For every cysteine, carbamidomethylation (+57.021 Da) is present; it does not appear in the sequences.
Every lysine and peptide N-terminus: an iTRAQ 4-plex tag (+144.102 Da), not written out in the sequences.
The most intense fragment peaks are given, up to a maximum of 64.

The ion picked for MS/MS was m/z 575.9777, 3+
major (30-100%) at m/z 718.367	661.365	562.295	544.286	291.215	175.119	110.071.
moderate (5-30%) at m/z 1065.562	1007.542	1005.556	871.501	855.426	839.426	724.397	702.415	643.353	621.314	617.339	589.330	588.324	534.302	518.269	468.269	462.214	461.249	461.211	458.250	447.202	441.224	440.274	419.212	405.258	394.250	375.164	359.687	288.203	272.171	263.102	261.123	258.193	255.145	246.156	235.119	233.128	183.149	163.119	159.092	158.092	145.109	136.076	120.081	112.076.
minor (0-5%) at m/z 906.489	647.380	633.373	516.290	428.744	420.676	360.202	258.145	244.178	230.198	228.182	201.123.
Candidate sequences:
1. TTNTVPLHPYWPR (secure, 99%)
Formula: C78[13C]3H120N21[15N]O20 | Calculated mass: 1724.9120 Da | Error: -0.4 ppm | Matched intensity: 67% | Cleavages seen: 10 of 12 | Protein: 3-beta-hydroxysteroid-Delta(8),Delta(7)-isomerase (Ebp, P70245) | Position in protein: 2-14 | Organism: Mus musculus | Neutral mass: 1724.911 Da | Order not fixed by the main ion series: T2-N3, P6-L7
Peak labels: 175.119 is y1, 272.171 is y2, 458.250 is y3, 621.314 is y4, 718.367 is y5, 359.687 is y5++, 855.426 is y6, 1065.562 is y8, 246.156 is b1, 461.249 is b3, 562.295 is b4, 661.365 is b5, 871.501 is b7, 158.092 is y1-NH3, 255.145 is y2-NH3, 441.224 is y3-NH3, 544.286 is b4-H2O, 643.353 is b5-H2O, 534.302 is a4, 633.373 is a5, 201.123 is internal TV, 233.128 is internal PY-CO, 235.119 is internal HP, 261.123 is internal PY, 447.202 is internal PYW, 110.071 is imm. H, 136.076 is imm. Y, 159.092 is imm. W, 145.109 is intact tag

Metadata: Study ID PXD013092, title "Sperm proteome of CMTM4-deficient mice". Taxonomy: Mus musculus. Proteins were subjected to digestion with trypsin. Mass spectrometer used: Q Exactive.